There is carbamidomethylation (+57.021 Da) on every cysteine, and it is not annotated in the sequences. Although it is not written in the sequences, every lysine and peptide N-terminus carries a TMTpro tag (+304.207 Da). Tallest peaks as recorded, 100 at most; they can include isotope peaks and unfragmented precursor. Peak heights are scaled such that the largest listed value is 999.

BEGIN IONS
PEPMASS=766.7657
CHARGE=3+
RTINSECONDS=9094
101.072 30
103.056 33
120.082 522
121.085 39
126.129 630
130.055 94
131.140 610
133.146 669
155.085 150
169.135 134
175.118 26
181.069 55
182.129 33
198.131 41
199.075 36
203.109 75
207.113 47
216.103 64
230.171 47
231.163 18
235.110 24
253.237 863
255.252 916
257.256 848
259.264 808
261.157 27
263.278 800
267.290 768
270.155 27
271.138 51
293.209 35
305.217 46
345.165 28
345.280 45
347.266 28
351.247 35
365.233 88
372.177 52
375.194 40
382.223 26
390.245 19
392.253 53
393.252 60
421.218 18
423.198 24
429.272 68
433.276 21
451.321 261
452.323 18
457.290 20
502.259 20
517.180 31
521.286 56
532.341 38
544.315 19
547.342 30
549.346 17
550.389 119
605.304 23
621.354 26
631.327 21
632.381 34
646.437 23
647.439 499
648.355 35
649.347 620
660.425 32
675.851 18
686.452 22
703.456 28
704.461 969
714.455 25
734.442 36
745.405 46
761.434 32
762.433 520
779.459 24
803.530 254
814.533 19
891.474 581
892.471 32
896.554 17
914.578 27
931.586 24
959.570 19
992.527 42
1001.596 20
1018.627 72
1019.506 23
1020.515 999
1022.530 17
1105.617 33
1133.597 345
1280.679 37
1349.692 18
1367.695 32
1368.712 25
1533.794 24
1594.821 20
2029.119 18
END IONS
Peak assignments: 451.32 [y1 +K] | 550.39 [y2 +V] | 647.44 [y3 +P] | 704.46 [y4 +G] | 803.53 [y5 +V] | 931.59 [y6 +Q] | 1018.63 [y7 +S] | 392.25 [b1 +S] | 521.29 [b2 +E] | 649.35 [b3 +Q] | 762.43 [b4 +L] | 891.47 [b5 +E] | 1020.52 [b6 +E] | 1133.60 [b7 +L] | 1280.68 [b8 +F] | 1367.70 [b9 +S] | 1594.82 [b11 +QV] | 686.45 [y4-H2O] | 914.58 [y6-NH3] | 1001.60 [y7-NH3] | 631.33 [b3-H2O] | 745.41 [b4-NH3] | 1349.69 [b9-H2O] | 621.35 [a3] | 992.53 [a6] | 261.16 [int LF] | 372.18 [int LEE] | 101.07 [immonium Q] | 120.08 [immonium F] | 126.13 [reporter] | 131.14 [reporter] | 133.15 [reporter] | 121.09 [immonium F isotope] | 452.32 [y1 isotope] | 892.47 [b5 isotope]
Best match: SEQLEELFSQVGPVK 99%
PTMs: only the fixed ones
Precursor mass error: -0.5 ppm
Intensity explained: 54%
Backbone bonds with an ion: 14 of 14
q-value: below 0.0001
Neutral mass: 2297.275 Da
Residues whose order the peaks leave open: none

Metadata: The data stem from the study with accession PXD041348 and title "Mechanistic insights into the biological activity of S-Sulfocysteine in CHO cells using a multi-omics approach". The sample was taken from Cricetulus griseus. Experimental condition: run type: fraction series; strain: CHO-K1 GS; material: cells; extract: tryptic peptides, high pH reversed-phase fraction; fraction: fraction 3. Enzyme: trypsin. What were the spectra measured on? timsTOF Pro.